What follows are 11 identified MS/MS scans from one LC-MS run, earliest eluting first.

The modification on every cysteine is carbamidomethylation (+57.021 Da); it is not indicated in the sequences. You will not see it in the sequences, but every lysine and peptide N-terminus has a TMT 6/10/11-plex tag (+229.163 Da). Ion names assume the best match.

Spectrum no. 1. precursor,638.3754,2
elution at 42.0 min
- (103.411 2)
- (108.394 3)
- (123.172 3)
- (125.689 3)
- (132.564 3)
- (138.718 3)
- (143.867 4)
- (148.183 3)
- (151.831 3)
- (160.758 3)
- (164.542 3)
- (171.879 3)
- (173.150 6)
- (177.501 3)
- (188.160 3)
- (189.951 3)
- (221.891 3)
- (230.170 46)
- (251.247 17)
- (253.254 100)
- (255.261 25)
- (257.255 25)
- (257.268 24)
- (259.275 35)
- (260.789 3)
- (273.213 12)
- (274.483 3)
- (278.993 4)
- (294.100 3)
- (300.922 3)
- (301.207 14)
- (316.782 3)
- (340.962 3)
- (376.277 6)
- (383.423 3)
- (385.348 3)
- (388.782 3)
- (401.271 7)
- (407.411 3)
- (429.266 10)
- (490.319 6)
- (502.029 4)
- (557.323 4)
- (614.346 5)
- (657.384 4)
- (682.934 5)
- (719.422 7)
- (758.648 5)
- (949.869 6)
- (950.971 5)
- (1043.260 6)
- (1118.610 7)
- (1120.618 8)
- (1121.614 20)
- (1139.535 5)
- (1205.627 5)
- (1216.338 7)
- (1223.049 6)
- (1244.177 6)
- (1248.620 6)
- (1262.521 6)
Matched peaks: intact tag (230.170) | a1 (273.213) | b1 (301.207) | y1 (376.277) | a2 (401.271) | b2 (429.266) | y2 (490.319) | b3 (557.323) | b4 (614.346) | y5 (719.422)
Proposed sequence: AQQGATNK - 90%

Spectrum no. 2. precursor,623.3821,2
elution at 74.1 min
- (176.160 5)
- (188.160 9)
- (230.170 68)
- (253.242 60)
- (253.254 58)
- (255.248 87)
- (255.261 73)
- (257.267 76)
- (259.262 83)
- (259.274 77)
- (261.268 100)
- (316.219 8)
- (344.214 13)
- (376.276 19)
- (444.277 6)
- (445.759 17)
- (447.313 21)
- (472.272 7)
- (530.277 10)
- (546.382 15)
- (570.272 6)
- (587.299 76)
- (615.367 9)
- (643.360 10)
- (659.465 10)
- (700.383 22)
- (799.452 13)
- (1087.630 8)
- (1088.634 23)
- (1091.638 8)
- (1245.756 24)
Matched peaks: intact tag (230.170) | a1 (316.219) | b1 (344.214) | y1 (376.276) | a2 (444.277) | y2 (447.313) | b2 (472.272) | y3 (546.382) | b3-NH3 (570.272) | b3 (587.299) | y4 (659.465) | b4 (700.383) | b5 (799.452) | p (1245.756)
Proposed sequence: NQDIVAK - 99%

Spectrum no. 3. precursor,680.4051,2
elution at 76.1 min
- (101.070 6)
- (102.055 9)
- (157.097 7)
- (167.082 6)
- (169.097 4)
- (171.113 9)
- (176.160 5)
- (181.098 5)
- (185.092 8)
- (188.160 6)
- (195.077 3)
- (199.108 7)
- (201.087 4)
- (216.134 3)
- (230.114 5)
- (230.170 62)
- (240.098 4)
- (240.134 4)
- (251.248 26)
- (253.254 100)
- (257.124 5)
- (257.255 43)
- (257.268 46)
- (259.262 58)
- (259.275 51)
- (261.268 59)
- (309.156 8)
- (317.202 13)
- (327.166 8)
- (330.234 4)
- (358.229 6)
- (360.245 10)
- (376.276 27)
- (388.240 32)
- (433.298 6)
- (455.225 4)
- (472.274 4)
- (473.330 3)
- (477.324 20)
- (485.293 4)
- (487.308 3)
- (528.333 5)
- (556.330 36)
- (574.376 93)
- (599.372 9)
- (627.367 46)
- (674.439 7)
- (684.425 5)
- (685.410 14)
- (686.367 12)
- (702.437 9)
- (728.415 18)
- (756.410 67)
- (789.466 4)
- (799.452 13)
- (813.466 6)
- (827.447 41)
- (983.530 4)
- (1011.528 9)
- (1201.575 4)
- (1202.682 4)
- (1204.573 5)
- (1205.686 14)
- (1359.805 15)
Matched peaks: immonium Q (101.070) | intact tag (230.170) | a1 (330.234) | b1 (358.229) | y1 (376.276) | y2 (433.298) | b2 (472.274) | y4 (674.439) | b4 (686.367) | y5 (789.466) | b5 (799.452) | p (1359.805)
Proposed sequence: QNVDLQGK - 90%
Another precursor seems to contribute: SAPAAEAPSPTQQPTK [z=3] - b2 (388.240) | y2 (477.324) | b3 (485.293) | b4 (556.330) | y3 (574.376) | b5 (627.367) | y4 (702.437) | b6 (756.410) | b7 (827.447) | b9 (1011.528)

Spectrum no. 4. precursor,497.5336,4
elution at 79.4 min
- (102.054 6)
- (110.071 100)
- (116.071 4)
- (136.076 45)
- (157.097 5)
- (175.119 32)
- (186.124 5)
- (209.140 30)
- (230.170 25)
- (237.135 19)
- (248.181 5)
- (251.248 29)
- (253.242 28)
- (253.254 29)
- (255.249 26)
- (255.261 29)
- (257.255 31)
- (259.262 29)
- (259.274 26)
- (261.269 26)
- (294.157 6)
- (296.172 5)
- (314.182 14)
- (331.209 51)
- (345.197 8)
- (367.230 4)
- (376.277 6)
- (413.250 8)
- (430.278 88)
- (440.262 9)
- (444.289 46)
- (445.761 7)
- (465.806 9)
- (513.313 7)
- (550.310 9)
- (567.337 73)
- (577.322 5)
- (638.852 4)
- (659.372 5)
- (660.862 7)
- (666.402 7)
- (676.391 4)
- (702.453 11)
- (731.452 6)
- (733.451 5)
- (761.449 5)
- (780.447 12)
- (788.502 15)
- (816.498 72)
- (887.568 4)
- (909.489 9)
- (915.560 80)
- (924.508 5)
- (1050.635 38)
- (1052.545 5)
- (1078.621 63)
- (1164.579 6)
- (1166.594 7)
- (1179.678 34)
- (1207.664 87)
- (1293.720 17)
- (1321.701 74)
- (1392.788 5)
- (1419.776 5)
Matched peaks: immonium E (102.054) | immonium H (110.071) | immonium Y (136.076) | internal VG (157.097) | y1 (175.119) | internal VH-CO (209.140) | intact tag (230.170) | internal VH (237.135) | internal HVG (294.157) | y3-NH3 (314.182) | y3 (331.209) | b1 (345.197) | y4-NH3 (413.250) | y4 (430.278) | y5-NH3 (550.310) | y5 (567.337) | y6 (666.402) | b2 (702.453) | y7 (780.447) | a3 (788.502) | b3 (816.498) | a4 (887.568) | y8 (909.489) | b4 (915.560) | a5 (1050.635) | b5 (1078.621) | a6 (1179.678) | b6 (1207.664) | a7 (1293.720) | b7 (1321.701)
Proposed sequence: DKNVYENVHVGVR - 99%

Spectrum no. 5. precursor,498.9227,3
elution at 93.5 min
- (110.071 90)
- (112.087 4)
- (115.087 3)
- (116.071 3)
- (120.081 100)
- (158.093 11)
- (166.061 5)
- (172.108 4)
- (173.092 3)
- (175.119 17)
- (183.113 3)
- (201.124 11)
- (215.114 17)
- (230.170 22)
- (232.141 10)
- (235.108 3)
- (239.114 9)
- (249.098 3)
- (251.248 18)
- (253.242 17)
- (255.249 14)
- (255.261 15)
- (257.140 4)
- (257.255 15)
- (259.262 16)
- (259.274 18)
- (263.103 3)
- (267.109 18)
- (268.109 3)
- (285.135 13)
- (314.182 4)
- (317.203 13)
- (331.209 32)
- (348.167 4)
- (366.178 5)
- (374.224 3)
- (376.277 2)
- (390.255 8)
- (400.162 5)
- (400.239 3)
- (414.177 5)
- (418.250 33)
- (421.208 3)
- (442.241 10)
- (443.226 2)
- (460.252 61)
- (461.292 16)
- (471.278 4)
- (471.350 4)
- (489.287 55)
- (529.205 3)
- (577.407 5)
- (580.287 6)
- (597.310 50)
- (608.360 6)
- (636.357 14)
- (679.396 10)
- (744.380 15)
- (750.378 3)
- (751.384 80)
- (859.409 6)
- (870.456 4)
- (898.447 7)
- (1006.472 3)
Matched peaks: immonium H (110.071) | immonium R-NH3 (112.087) | immonium F (120.081) | y1-NH3 (158.093) | internal TA (173.092) | y1 (175.119) | y2-NH3 (215.114) | intact tag (230.170) | y2 (232.141) | internal FD-CO (235.108) | internal HE-CO (239.114) | internal HE-H2O (249.098) | internal FH-CO (257.140) | internal FD (263.103) | internal HE (267.109) | internal FH (285.135) | y3-NH3 (314.182) | b1 (317.203) | y3 (331.209) | internal HEV-H2O (348.167) | internal HEV (366.178) | a2 (390.255) | internal DFH (400.162) | b2-H2O (400.239) | internal FHE (414.177) | b2 (418.250) | y4-H2O (442.241) | y4-NH3 (443.226) | y4 (460.252) | a3 (461.292) | b3-H2O (471.278) | b3 (489.287) | internal DFHE (529.205) | y5-NH3 (580.287) | y5 (597.310) | a4 (608.360) | b4 (636.357) | y6 (744.380) | b5 (751.384) | y7 (859.409) | a6 (870.456) | b6 (898.447) | y8 (1006.472)
Proposed sequence: STAFDFHEVGR - 99%

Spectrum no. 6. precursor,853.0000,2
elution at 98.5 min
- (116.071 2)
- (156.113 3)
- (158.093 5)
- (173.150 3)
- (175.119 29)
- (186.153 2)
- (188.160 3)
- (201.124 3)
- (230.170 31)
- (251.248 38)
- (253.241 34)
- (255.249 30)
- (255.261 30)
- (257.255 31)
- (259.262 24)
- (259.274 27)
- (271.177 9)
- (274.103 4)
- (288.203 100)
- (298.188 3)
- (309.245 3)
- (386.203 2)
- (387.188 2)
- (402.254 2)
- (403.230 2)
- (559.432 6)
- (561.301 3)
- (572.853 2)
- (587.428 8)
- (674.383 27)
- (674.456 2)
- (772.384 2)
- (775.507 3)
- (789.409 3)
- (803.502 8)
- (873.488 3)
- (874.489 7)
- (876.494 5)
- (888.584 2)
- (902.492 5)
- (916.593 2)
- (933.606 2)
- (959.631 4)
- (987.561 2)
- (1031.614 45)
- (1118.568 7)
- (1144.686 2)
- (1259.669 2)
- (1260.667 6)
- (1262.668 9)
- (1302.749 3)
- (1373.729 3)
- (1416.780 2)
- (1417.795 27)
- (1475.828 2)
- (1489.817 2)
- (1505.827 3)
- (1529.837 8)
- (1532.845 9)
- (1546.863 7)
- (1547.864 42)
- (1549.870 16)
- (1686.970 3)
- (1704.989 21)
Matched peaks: y1-NH3 (158.093) | y1 (175.119) | intact tag (230.170) | y2-NH3 (271.177) | internal TGD (274.103) | y2 (288.203) | y3-NH3 (386.203) | internal DITG (387.188) | y3 (403.230) | a1 (559.432) | y5 (561.301) | b6++ (572.853) | b1 (587.428) | y6 (674.383) | b2 (674.456) | y7-NH3 (772.384) | a3 (775.507) | y7 (789.409) | b3 (803.502) | y8 (902.492) | b4 (916.593) | b5 (1031.614) | y10 (1118.568) | b9 (1417.795) | p (1704.989)
Proposed sequence: KSELDITGDIR - 99%

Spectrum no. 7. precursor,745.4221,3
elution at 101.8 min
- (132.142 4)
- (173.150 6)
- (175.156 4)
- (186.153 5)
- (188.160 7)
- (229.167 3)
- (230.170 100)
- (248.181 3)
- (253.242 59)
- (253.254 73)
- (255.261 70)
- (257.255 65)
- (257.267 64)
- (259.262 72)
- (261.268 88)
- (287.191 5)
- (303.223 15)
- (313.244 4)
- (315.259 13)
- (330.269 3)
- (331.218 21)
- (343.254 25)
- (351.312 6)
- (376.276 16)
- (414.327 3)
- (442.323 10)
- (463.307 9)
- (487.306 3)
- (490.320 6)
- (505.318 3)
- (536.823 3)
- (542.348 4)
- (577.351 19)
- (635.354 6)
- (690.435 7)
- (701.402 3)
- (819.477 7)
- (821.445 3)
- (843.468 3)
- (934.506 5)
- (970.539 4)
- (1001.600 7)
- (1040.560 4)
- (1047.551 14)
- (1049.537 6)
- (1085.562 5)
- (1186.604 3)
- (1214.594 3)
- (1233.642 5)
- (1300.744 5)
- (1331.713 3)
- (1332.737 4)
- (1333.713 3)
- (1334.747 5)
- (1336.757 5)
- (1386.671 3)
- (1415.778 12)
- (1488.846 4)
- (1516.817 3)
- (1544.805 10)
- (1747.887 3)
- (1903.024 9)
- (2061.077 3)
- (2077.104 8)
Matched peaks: intact tag (230.170) | a1 (303.223) | b1 (331.218) | y1 (376.276) | a3 (487.306) | y2 (490.320) | b6++ (536.823) | y3 (577.351) | y13+++ (635.354) | y4 (690.435) | y5 (819.477) | y6 (934.506) | b5 (1001.600) | y7 (1049.537) | y9 (1233.642) | b8 (1300.744) | b9 (1415.778)
Proposed sequence: TPSKEALDDEISNK - 99%

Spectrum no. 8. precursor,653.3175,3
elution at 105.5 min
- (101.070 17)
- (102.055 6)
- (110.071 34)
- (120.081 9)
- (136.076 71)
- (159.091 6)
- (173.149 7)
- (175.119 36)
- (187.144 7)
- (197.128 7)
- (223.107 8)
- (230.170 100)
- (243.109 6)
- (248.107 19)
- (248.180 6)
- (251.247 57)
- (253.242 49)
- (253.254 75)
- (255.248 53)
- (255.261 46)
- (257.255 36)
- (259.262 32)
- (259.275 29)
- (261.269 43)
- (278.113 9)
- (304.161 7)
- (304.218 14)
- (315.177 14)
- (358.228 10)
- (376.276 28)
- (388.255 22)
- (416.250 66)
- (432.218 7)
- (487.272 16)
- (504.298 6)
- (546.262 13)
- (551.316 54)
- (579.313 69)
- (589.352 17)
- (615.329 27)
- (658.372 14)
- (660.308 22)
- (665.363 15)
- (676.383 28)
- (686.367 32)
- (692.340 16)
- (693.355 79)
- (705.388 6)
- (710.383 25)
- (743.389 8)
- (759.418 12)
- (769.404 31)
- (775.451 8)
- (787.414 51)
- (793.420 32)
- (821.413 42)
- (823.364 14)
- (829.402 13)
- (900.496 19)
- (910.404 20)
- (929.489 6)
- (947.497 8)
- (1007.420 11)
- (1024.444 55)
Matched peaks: immonium Q (101.070) | immonium E (102.055) | immonium Y (136.076) | immonium W (159.091) | y1 (175.119) | intact tag (230.170) | y2 (304.161) | a1 (388.255) | b1 (416.250) | y3 (432.218) | y4 (546.262) | a2 (551.316) | b2 (579.313) | y5 (660.308) | a3 (665.363) | b3 (693.355) | a4 (793.420) | b4 (821.413) | y6 (823.364) | y7 (910.404) | y8-NH3 (1007.420) | y8 (1024.444)
Proposed sequence: WYNQINSYNNQER - 99%

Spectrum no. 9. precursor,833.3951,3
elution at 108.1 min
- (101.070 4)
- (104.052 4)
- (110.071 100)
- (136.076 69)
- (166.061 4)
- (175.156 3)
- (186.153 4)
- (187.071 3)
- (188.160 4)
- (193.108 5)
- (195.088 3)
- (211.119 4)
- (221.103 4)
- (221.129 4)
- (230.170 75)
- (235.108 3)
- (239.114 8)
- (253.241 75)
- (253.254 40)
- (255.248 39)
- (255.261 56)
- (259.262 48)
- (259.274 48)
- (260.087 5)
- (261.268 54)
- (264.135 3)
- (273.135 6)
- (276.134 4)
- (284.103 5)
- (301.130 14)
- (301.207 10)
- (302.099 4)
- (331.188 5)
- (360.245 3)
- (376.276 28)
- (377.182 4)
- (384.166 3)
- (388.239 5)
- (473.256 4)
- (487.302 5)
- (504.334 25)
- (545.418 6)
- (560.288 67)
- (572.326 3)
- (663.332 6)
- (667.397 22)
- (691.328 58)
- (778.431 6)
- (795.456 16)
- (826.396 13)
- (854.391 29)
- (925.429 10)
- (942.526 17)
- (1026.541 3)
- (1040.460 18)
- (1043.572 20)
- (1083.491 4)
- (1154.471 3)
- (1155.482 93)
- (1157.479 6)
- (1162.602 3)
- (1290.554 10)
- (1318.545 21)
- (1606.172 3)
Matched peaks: immonium Q (101.070) | immonium M (104.052) | immonium H (110.071) | immonium Y (136.076) | internal AD (187.071) | internal HT-CO (211.119) | internal HT-H2O (221.103) | intact tag (230.170) | internal YA (235.108) | internal HT (239.114) | internal SGD (260.087) | internal YH-CO (273.135) | internal FQ (276.134) | internal YH (301.130) | b1 (301.207) | internal ADD (302.099) | a2 (360.245) | y1 (376.276) | internal TFQ (377.182) | b2 (388.239) | y2 (504.334) | b4 (560.288) | a5 (663.332) | y3 (667.397) | b5 (691.328) | y4-NH3 (778.431) | y4 (795.456) | a6 (826.396) | b6 (854.391) | b7 (925.429) | y5 (942.526) | y6-NH3 (1026.541) | b8 (1040.460) | y6 (1043.572) | b9 (1155.482) | a10 (1290.554) | b10 (1318.545)
Proposed sequence: ASGDMYADDYHTFQYQK - 99%

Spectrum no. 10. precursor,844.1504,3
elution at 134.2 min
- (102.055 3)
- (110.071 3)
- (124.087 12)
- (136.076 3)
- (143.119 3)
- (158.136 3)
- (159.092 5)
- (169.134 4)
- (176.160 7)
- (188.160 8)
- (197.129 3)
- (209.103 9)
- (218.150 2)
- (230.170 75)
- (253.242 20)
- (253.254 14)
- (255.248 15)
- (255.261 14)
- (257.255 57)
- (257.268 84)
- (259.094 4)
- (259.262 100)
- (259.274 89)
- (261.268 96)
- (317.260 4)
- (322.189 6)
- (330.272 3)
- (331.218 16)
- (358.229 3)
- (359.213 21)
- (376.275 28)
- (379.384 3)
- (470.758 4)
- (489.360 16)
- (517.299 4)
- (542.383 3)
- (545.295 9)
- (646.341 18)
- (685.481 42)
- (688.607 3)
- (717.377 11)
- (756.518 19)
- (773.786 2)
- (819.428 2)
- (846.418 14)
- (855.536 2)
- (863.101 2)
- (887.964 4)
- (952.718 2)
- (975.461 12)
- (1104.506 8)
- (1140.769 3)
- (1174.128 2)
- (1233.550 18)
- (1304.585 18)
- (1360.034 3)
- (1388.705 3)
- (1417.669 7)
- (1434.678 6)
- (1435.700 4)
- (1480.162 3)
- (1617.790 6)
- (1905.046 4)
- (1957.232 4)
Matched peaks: immonium E (102.055) | immonium W (159.092) | intact tag (230.170) | a1 (331.218) | b1 (359.213) | y1 (376.275) | y2 (489.360) | a2 (517.299) | internal ALK (542.383) | b2 (545.295) | b3 (646.341) | y4 (685.481) | b4 (717.377) | y5 (756.518) | b5 (846.418) | b11++ (887.964) | b6 (975.461) | b7 (1104.506) | b8 (1233.550) | b9 (1304.585) | b10 (1417.669)
Proposed sequence: EWTAEEEEALKAPVIK - 99%

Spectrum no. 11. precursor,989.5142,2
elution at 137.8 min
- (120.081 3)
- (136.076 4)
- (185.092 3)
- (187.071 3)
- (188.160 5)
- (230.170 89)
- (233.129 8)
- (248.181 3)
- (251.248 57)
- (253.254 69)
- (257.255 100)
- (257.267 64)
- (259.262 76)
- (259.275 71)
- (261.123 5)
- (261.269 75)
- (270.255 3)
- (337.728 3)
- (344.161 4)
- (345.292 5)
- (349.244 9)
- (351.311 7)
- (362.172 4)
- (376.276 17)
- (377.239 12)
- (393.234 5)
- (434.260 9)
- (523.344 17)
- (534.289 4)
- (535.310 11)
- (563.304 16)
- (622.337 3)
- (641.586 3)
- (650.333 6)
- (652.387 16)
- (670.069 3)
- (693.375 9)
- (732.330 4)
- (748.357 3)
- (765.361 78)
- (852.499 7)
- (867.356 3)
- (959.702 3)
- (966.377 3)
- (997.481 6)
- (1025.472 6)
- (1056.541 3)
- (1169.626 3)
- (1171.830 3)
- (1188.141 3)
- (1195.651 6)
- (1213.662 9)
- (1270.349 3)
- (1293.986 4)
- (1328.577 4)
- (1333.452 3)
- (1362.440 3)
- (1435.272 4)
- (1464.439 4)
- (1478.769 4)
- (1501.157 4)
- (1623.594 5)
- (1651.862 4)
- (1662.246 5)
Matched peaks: immonium F (120.081) | immonium Y (136.076) | intact tag (230.170) | internal PYT-H2O (344.161) | a1 (349.244) | internal PYT (362.172) | y1 (376.276) | b1 (377.239) | b2 (434.260) | y2 (523.344) | a3 (535.310) | b3 (563.304) | a4 (622.337) | b4 (650.333) | y3 (652.387) | b5 (765.361) | y5 (852.499) | a7 (997.481) | b7 (1025.472) | y8-H2O (1195.651) | y8 (1213.662)
Proposed sequence: FGESDPYTTVEFK - 99%

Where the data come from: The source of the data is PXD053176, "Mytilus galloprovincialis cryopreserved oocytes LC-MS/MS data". The specimen is from Mytilus galloprovincialis. Sample conditions: material: oocytes; multiplexed conditions: seawater control, DMSO 1.5 M, ethylene glycol 1.5 M, each cryoprotectant with flash freezing or monitored slow freezing; fraction: 4. Protein cleavage by trypsin. Run on LTQ Orbitrap Elite.